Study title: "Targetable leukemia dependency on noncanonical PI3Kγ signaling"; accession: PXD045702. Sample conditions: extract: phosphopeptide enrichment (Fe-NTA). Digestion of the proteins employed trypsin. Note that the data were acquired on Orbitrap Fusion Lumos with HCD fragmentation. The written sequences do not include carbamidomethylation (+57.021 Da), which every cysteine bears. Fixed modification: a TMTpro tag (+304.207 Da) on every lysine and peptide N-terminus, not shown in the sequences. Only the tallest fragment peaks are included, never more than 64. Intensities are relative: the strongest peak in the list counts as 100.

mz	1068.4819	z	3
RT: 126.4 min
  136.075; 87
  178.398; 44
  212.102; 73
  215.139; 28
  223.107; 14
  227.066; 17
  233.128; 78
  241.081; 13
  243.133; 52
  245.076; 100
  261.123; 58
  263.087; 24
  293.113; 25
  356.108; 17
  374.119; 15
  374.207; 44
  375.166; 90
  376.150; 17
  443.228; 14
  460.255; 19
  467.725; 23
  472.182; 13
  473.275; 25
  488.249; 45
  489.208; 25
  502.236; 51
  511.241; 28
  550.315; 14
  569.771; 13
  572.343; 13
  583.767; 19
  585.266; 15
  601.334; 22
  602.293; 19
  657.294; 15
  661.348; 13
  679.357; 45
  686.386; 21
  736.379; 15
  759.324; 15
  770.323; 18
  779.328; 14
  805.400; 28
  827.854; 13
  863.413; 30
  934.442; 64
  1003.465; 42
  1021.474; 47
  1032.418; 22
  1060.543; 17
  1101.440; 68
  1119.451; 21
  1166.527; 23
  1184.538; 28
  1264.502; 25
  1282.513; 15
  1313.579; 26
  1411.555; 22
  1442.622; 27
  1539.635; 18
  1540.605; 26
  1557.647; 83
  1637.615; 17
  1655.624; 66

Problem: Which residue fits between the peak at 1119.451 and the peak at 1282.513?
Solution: Observed difference: 163.062. Matching residue: tyrosine (Y). Residue mass: 163.063.

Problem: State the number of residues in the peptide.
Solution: 25 residues long.

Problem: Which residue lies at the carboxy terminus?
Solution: Aspartate (D)

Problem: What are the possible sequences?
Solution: GSTEGS(+79.97)ESYEEDPYLVVNPNYLLED
Confidence: almost certain, 99%

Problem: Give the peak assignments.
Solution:
| m/z | ion |
|---|---|
| 136.075 | Y immonium |
| 212.102 | internal NP |
| 215.139 | internal LE-CO |
| 233.128 | internal PY-CO |
| 243.133 | internal LE |
| 245.076 | y2-H2O |
| 261.123 | internal PY |
| 263.087 | y2 |
| 293.113 | internal YE |
| 356.108 | internal EED-H2O |
| 374.119 | internal EED |
| 374.207 | internal PYL |
| 375.166 | internal PNY |
| 376.150 | internal DPY |
| 473.275 | internal PYLV |
| 488.249 | internal PNYL |
| 489.208 | internal NPNY |
| 550.315 | b3 |
| 572.343 | internal PYLVV |
| 601.334 | internal PNYLL |
| 661.348 | b4-H2O |
| 679.357 | b4 |
| 686.386 | internal PYLVVN |
| 736.379 | b5 |
| 805.400 | b6-H3PO4 |
| 863.413 | y7 |
| 934.442 | b7-H3PO4 |
| 1021.474 | b8-H3PO4 |
| 1032.418 | b7 |
| 1101.440 | b8-H2O |
| 1119.451 | b8 |
| 1184.538 | b9-H3PO4 |
| 1264.502 | b9-H2O |
| 1282.513 | b9 |
| 1313.579 | b10-H3PO4 |
| 1411.555 | b10 |
| 1442.622 | b11-H3PO4 |
| 1540.605 | b11 |
| 1557.647 | b12-H3PO4 |
| 1637.615 | b12-H2O |
| 1655.624 | b12 |